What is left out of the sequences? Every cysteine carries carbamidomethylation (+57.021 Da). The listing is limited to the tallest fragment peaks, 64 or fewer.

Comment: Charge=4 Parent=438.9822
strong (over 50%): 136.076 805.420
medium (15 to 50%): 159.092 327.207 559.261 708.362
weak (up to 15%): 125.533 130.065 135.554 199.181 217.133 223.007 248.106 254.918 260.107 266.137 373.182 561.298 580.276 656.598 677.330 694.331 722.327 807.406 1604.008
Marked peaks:
m/z 561.298: y4
m/z 708.362: y5
m/z 805.420: y6
m/z 373.182: b3
m/z 559.261: b4
m/z 722.327: b5
m/z 694.331: a5
m/z 136.076: Imm-Y
m/z 159.092: Imm-W
Suggested sequence: SREWYLLPFEERK (confidence 0.99)
Molecular formula: C82H121N21O22
Calculated mass: 1751.8995 Da
Bonds covered: 6 of 12
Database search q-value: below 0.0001
Protein: Putative chlorite dismutase (NVIE_029620, A0A060HQ41)
Protein positions: 151-163
Neutral mass: 1751.900 Da

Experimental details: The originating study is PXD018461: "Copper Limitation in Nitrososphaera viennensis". The origin of the sample is Nitrososphaera viennensis EN76. Biomass filtered, bead-beating lysis, TRIzol protein extraction, methanol/acetone wash, in-solution Lys-C/trypsin digestion, desalting; 0.5 µg peptides on EASY-Spray C18, label-free DDA HCD on Q Exactive Plus. The proteins had been digested by trypsin. Acquisition instrument: Q Exactive Plus. Multiply charged fragments may be listed at their singly charged m/z, since the data were charge-deconvoluted.